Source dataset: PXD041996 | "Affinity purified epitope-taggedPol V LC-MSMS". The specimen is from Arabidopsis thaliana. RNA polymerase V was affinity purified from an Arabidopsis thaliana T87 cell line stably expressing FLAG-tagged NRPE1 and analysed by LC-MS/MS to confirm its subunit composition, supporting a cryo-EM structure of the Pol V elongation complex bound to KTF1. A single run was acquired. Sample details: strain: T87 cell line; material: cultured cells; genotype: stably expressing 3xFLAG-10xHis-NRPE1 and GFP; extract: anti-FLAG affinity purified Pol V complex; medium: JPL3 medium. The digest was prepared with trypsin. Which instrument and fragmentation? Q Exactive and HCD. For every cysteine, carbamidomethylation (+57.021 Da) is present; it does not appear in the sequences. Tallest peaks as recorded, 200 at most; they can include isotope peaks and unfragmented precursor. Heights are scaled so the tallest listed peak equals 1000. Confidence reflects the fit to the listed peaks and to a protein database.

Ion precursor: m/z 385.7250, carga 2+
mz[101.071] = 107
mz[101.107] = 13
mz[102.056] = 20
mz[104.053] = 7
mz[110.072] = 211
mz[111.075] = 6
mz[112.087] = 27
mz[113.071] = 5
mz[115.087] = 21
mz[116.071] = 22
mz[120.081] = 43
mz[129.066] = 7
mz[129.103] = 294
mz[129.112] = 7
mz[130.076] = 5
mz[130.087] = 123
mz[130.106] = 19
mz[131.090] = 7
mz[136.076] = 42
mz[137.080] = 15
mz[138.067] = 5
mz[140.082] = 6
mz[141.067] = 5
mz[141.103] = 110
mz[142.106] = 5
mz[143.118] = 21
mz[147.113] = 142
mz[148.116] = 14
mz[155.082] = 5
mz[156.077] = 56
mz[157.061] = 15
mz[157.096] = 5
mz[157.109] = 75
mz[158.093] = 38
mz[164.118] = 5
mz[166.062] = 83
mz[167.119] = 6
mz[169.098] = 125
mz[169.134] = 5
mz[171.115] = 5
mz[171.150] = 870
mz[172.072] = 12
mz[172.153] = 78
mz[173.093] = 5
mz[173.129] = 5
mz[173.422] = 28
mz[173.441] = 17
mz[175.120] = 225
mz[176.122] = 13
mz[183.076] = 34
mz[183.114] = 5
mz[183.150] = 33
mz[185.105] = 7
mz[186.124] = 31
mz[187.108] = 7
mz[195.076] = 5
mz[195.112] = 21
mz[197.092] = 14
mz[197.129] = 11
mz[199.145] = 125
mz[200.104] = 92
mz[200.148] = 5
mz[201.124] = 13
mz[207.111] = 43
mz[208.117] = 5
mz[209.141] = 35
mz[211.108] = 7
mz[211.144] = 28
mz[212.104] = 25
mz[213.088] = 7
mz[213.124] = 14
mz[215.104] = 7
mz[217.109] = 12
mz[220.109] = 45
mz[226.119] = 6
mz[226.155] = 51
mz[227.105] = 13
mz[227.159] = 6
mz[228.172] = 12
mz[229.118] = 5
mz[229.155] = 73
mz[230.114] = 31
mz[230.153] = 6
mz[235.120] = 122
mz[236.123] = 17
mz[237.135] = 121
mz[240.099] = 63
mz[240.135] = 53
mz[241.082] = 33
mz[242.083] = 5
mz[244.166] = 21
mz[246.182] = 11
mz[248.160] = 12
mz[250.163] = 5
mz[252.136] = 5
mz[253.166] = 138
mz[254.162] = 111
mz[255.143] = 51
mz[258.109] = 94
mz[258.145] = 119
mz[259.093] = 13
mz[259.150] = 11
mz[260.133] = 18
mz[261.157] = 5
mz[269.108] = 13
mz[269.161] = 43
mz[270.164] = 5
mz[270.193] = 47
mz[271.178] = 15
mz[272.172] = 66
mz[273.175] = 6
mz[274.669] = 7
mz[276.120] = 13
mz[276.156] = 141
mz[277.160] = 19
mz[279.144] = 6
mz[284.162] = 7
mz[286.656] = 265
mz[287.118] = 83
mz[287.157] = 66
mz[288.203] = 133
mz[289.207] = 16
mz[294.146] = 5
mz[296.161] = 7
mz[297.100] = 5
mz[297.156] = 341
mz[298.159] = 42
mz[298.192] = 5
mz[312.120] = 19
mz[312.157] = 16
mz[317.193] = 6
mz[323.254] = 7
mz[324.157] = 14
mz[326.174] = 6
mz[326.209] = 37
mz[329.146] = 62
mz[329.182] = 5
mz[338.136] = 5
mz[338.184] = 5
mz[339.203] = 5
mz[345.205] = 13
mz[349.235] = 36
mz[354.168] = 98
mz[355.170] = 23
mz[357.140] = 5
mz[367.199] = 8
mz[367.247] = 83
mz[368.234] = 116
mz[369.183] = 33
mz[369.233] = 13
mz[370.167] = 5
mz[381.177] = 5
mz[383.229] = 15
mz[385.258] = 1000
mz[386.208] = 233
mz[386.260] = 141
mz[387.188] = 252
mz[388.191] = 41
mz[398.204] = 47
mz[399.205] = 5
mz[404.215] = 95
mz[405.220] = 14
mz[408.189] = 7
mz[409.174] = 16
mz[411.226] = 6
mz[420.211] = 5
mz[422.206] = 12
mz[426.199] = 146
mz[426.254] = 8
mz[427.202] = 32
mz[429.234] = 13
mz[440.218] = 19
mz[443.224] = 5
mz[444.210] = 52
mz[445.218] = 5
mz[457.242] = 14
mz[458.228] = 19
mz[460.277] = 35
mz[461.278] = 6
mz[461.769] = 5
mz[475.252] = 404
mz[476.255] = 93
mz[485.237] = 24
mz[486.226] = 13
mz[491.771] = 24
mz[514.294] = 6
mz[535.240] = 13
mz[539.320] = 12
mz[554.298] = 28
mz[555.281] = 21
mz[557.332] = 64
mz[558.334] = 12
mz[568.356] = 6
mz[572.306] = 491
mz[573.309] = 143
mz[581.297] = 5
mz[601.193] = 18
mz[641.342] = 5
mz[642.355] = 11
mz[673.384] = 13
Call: VVPAQEK
Confidence in the match: 0.95
Modified residues: none
Calculated monoisotopic mass: 769.4334 Da
Precursor error: +2.6 ppm
Cleavages seen: 5 of 6
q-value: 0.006
Fragment ions:
* 101.071 = immonium Q
* 101.107 = immonium K
* 102.056 = immonium E
* 129.103 = y1-H2O
* 130.087 = y1-NH3
* 131.090 = y1-NH3 M+1
* 147.113 = y1
* 148.116 = y1 M+1
* 171.150 = a2
* 172.153 = a2 M+1
* 199.145 = b2
* 200.148 = b2 M+1
* 258.145 = y2-H2O
* 259.150 = y2-H2O M+1
* 276.156 = y2
* 277.160 = y2 M+1
* 286.656 = y5 2+
* 287.157 = y5 2+ M+1
* 297.156 = int. PAQ
* 298.159 = int. PAQ M+1
* 329.146 = int. AQE
* 404.215 = y3
* 405.220 = y3 M+1
* 426.199 = int. PAQE
* 427.202 = int. PAQE M+1
* 457.242 = y4-H2O
* 458.228 = y4-NH3
* 475.252 = y4
* 476.255 = y4 M+1
* 554.298 = y5-H2O
* 555.281 = y5-NH3
* 572.306 = y5
* 573.309 = y5 M+1